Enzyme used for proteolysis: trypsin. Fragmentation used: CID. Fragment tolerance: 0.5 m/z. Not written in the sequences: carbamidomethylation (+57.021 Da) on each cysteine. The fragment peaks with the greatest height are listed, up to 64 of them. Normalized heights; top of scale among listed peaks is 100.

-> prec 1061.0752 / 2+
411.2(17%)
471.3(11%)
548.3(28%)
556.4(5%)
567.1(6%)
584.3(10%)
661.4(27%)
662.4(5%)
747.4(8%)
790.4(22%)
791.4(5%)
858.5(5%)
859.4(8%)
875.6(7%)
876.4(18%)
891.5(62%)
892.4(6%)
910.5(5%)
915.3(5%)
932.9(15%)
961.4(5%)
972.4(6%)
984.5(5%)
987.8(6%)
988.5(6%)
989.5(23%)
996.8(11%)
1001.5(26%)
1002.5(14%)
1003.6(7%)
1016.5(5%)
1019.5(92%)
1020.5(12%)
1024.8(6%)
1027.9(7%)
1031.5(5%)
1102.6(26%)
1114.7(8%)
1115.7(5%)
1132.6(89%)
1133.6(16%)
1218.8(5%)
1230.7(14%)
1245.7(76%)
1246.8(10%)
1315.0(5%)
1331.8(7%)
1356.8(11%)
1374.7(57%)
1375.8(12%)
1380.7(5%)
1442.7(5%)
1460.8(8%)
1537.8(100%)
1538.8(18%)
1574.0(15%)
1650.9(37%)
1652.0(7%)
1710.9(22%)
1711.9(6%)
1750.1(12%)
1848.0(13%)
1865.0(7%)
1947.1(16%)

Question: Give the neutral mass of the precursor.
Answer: 2120.136 Da; that is (m/z − 1.00728) times 2.

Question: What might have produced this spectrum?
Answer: KQDVIYELIQTELHHVR (0.99)

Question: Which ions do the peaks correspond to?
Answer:
411.2	y3
548.3	y4
661.4	y5
790.4	y6
891.5	y7
1019.5	y8
1132.6	y9
567.1	y9^2
1245.7	y10
1374.7	y11
1537.8	y12
1650.9	y13
1750.1	y14
875.6	y14^2
1865.0	y15
932.9	y15^2
471.3	b4
584.3	b5
747.4	b6
876.4	b7
989.5	b8
1102.6	b9
1230.7	b10
1331.8	b11
1460.8	b12
1574.0	b13
1710.9	b14
1848.0	b15
1947.1	b16
1001.5	y8-H2O
1114.7	y9-H2O
858.5	b7-H2O
859.4	b7-NH3
972.4	b8-NH3
1442.7	b12-H2O
556.4	a5
961.4	a8
662.4	y5+i
791.4	y6+i
892.4	y7+i
1020.5	y8+i
1115.7	y9-H2O+i
1133.6	y9+i
1246.8	y10+i
1375.8	y11+i
1538.8	y12+i
1652.0	y13+i
1711.9	b14+i

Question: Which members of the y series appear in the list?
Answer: y3, y4, y5, y6, y7, y8, y9, y10, y11, y12, y13, y14 and y15.